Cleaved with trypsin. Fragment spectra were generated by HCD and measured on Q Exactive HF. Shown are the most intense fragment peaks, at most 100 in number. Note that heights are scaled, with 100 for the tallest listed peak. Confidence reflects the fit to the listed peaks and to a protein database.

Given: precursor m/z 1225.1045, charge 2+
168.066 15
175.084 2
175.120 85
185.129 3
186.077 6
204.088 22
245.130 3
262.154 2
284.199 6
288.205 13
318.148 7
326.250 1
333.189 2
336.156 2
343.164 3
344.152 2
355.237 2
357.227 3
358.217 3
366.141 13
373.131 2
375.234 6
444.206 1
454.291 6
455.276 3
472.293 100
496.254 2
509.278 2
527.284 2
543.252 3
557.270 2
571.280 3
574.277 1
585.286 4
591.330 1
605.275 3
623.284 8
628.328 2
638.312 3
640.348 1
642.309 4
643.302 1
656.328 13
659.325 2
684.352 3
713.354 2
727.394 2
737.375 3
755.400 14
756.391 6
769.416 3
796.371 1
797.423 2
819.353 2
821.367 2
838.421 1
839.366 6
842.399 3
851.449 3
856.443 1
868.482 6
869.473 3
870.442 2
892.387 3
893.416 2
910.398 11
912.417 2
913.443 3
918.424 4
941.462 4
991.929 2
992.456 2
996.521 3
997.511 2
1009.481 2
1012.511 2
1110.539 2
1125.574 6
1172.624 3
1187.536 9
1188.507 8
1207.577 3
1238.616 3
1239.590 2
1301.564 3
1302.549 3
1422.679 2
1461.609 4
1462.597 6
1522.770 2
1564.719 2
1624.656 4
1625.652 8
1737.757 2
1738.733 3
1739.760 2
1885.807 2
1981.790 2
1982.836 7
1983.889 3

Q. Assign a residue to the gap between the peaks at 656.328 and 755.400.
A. The step is 99.072; valine (V) has residue mass 99.068 and matches it.

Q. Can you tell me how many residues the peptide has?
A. The peptide is 23 residues long.

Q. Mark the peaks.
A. y4+ 472.293, y1+ 175.120, b8+ 755.400, b7+ 656.328, y2+ 288.205, y8+ 910.398, y5+ 623.284, b9+ 868.482, b11+ 1125.574, y3+ 375.234, y7+ 839.366, b3+ 284.199, b2+ 185.129, internal VAGD 343.164, y8-H2O+ 892.387, b7-H2O+ 638.312, b8-H2O+ 737.375, y3-H2O+ 357.227, y5-H2O+ 605.275, b6+ 527.284, y9+ 1009.481, b15-NH3+ 1522.770, b6-H2O+ 509.278, b4+ 355.237

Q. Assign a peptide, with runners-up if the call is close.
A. AIVAGDEVIQEVDTVASEC[+47.9847]PSLR
Probability: 90%

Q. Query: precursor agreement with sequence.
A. By calculation the m/z is 1225.0918, which means an error of +10.4 ppm.

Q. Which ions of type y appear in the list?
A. y1, y2, y3, y4, y5, y7, y8 and y9.